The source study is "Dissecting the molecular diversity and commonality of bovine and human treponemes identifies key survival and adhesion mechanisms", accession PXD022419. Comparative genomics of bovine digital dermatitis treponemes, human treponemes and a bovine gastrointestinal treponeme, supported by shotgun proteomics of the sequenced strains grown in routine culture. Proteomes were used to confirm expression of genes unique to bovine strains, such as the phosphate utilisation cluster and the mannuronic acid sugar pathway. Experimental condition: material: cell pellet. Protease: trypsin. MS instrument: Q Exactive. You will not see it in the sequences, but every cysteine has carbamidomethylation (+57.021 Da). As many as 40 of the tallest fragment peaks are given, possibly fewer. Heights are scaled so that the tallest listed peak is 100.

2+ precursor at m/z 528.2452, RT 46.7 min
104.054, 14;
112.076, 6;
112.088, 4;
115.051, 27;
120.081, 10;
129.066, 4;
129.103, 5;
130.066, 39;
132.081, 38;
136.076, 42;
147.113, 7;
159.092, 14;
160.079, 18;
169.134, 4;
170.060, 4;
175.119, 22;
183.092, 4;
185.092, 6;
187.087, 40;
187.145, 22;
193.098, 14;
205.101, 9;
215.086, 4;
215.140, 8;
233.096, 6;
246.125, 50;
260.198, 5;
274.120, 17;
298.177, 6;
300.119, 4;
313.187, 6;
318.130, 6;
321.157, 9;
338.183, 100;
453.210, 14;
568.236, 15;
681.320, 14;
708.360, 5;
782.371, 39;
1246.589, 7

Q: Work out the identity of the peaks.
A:
| m/z | ion |
|---|---|
| 175.119 | y1 |
| 338.183 | y2 |
| 453.210 | y3 |
| 568.236 | y4 |
| 681.320 | y5 |
| 782.371 | y6 |
| 274.120 | b2 |
| 321.157 | y2-NH3 |
| 246.125 | a2 |
| 187.145 | TI-CO internal |
| 215.140 | TI internal |
| 112.088 | imm(R-NH3) |
| 136.076 | imm(Y) |
| 159.092 | imm(W) |

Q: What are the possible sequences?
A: SWTIDDYR [very strong, 99%]

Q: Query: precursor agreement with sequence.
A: The calculated m/z is 528.2433, so the error is +3.7 ppm.

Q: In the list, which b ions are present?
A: b2.

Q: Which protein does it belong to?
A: TldD/PmbA family protein (FUT82_12645, A0A0B7GX77, Treponema phagedenis), residues 389 to 396.

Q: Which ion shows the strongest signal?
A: Peak at m/z 338.183, assigned y2: the last 2 residues (YR), charge 1+.